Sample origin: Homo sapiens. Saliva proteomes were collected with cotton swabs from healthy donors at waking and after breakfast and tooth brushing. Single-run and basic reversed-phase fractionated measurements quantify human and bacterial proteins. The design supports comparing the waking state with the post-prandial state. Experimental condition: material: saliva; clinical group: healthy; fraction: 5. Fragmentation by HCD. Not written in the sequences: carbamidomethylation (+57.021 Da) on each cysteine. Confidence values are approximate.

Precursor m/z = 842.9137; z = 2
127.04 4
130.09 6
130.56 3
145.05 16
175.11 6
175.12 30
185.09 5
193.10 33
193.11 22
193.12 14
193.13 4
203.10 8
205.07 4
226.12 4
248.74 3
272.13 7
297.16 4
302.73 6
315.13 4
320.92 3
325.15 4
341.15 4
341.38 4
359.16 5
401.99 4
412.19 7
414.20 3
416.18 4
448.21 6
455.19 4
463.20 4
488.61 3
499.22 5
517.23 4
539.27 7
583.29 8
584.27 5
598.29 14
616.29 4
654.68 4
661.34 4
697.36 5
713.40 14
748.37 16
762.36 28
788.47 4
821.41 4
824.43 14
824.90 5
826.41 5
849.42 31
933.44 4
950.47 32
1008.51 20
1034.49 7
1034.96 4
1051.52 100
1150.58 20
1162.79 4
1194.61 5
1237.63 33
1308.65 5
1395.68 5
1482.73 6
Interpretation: TTSSASVTTTSNASGR[Deamidated]R
Est. probability: 98%
Precursor error: +6.2 ppm | Share of listed intensity explained: 51% | Backbone bonds with an ion: 11 of 16 | Protein match: Keratin, type I cytoskeletal 13 (KRT13, P13646) | Residues: 435-451 | Organism: Homo sapiens | Neutral mass: 1683.813 Da
Fragment assignments:
- a2, 175.11
- y1, 175.12
- b2-H2O, 185.09
- b2, 203.10
- b3-H2O, 272.13
- b4-H2O, 359.16
- b5, 448.21
- b6-H2O, 517.23
- b7-H2O, 616.29
- y6, 661.34
- y7, 748.37
- y8, 849.42
- y9-NH3, 933.44
- y9, 950.47
- y10-NH3, 1034.49
- y10, 1051.52
- y11, 1150.58
- y12, 1237.63
- y13, 1308.65
- y14, 1395.68
- y15, 1482.73